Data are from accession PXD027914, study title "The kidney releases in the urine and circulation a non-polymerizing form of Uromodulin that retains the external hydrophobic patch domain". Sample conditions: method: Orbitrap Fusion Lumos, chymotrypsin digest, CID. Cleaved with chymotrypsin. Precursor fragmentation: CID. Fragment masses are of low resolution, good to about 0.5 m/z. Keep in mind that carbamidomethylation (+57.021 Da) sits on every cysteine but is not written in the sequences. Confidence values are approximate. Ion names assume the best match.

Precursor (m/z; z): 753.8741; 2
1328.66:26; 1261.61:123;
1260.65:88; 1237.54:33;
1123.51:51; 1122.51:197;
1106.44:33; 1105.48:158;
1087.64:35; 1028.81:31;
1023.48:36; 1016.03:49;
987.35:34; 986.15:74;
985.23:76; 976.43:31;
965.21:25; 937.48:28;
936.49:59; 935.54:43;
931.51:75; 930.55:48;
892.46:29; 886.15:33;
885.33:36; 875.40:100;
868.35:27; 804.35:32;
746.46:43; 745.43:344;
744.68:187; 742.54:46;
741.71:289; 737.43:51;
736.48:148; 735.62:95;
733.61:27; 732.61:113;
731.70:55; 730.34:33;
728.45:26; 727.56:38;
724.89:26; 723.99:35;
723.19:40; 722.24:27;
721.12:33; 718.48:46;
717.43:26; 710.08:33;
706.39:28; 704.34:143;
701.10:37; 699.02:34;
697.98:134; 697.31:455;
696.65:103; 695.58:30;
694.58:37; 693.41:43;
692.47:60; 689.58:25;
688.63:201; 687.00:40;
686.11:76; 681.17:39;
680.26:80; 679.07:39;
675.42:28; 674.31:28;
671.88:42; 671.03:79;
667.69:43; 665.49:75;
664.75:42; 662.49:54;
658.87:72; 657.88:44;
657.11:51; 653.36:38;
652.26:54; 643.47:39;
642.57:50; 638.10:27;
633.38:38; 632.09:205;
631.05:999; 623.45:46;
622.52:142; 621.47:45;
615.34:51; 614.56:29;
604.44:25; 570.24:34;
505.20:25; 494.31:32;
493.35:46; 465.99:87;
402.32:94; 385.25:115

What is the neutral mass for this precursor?
Neutral mass: 1505.734 Da; formula: (m/z − 1.00728) × 2.

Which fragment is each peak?
* 402.32 = y3+
* 892.46 = y7+
* 1023.48 = y8+
* 1122.51 = y9+
* 1237.54 = y10+
* 385.25 = b3+
* 875.40 = b7+
* 976.43 = b8+
* 1105.48 = b9+
* 744.68 = parent-H2O++
* 1106.44 = b9+ iso1
* 1123.51 = y9+ iso1

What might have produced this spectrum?
RLDVMMETENRL, 99%

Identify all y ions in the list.
y3, y7, y8, y9 and y10.

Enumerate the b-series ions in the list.
b3, b7, b8 and b9.

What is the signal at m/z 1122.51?
m/z 1122.51 = y9+; the last 9 residues (VMMETENRL), charge 1+.

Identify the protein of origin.
Lysosomal alpha-glucosidase (GAA, P10253), residues 168 to 179.